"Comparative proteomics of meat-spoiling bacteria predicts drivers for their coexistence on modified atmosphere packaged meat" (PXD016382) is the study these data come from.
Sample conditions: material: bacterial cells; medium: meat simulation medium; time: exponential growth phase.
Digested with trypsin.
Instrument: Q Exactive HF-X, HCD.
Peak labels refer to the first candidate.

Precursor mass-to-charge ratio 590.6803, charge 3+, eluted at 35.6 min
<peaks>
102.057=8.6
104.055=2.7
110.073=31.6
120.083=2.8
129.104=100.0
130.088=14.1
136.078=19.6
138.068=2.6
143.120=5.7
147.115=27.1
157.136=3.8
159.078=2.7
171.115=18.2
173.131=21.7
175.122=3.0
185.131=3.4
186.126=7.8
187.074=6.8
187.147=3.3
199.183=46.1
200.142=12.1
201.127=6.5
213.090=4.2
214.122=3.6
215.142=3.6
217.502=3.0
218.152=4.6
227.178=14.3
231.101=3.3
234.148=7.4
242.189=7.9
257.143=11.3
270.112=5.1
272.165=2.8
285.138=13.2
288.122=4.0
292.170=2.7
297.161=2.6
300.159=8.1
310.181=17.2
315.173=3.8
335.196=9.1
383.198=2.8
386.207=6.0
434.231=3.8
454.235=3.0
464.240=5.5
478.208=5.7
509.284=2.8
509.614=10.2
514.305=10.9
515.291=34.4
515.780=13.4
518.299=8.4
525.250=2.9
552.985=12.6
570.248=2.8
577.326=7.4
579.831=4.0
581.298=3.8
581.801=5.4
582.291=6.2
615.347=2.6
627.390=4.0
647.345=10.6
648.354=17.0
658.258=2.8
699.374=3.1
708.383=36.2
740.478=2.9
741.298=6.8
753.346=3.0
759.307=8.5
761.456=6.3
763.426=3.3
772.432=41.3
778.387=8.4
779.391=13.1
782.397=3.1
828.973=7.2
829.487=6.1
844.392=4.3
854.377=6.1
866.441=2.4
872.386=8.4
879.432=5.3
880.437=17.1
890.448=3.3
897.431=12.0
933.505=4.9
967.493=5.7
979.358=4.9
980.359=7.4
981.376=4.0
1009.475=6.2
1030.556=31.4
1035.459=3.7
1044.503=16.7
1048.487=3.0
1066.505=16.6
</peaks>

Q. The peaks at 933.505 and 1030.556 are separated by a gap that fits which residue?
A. Peak-to-peak difference 97.051; matches proline (P), residue mass 97.053.

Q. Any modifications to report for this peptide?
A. No, none to report.

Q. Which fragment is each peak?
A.
147.115 → y1
234.148 → y2
335.196 → y3
464.240 → y4
577.326 → y5
761.456 → y7
933.505 → y9
1030.556 → y10
515.780 → y10++
579.831 → y11++
615.347 → y12++
708.383 → y14++
772.432 → y15++
515.291 → y15+++
828.973 → y16++
552.985 → y16+++
227.178 → b2
740.478 → b7
129.104 → y1-H2O
130.088 → y1-NH3
699.374 → y14-H2O++
763.426 → y15-H2O++
199.183 → a2
270.112 → internal-PGD
297.161 → internal-KGE-H2O
300.159 → internal-DLA
315.173 → internal-KGE
383.198 → internal-PGDL
386.207 → internal-KGEA
454.235 → internal-PGDLA
102.057 → E immonium

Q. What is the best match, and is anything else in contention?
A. ILKGEAKPGDLAIETSK, probability 0.99
Likely interfering peptide: HFDEETIYK, charge 2, m/z 591.29; its peaks: b2 285.138, y2 310.181, b5 658.258, b6 759.307, b7 872.386, y7 897.431, b8 1035.459, y8 1044.503